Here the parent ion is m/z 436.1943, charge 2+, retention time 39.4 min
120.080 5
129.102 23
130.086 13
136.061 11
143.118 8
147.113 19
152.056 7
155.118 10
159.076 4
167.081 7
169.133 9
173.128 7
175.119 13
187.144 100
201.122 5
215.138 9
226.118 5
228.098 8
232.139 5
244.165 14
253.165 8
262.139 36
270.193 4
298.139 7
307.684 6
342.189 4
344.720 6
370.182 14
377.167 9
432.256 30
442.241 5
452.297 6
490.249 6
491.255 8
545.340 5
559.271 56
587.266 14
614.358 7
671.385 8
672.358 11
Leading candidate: TLS(+79.97)LDDK
Certainty: 98%
Competing matches: none
Mods: phosphorylation on S3
Calculated monoisotopic mass: 870.3736 Da
Mass error: +0.5 ppm
Matched intensity: 53%
Bond coverage: 5 of 6
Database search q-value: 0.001
Precursor neutral mass: 870.374 Da
Residues the ladder does not order: T1-L2
Fragment annotation:
- 147.11: y1
- 262.14: y2
- 377.17: y3
- 490.25: y4
- 215.14: b2
- 129.10: y1-H2O
- 130.09: y1-NH3
- 559.27: y5-H3PO4
- 672.36: y6-H3PO4
- 187.14: a2

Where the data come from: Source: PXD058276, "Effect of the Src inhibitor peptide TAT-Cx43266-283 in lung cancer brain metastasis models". Derived from Mus musculus. The sample: extract: phosphopeptides (titanium dioxide enrichment). The digesting enzyme was trypsin. Measured on Q Exactive.